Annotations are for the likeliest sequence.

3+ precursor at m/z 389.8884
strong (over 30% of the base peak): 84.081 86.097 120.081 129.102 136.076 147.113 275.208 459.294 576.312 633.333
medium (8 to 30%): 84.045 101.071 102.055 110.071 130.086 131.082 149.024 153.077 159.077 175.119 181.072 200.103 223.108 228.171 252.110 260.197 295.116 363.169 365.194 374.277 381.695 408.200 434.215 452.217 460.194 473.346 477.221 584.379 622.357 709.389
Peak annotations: 84.05 immonium E-18, 84.08 immonium K-17, 86.10 immonium L/I, 102.06 immonium E, 110.07 immonium H, 129.10 y(1)-18, 130.09 y(1)-17, 147.11 y(1), 275.21 y(2), 374.28 y(3), 473.35 y(4), 584.38 y(5)-18
Sequence: (+42.01)-HN(+0.98)LSAEVVKK 0.65 / (+42.01)-HNLSAEVVKK with an M+1 precursor 0.25
A deamidated peptide is hard to tell from a heavier isotope of the unmodified one.
Measured neutral mass: 1166.643 Da

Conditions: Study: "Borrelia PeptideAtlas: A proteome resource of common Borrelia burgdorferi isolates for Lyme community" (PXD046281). Sample from Borreliella burgdorferi.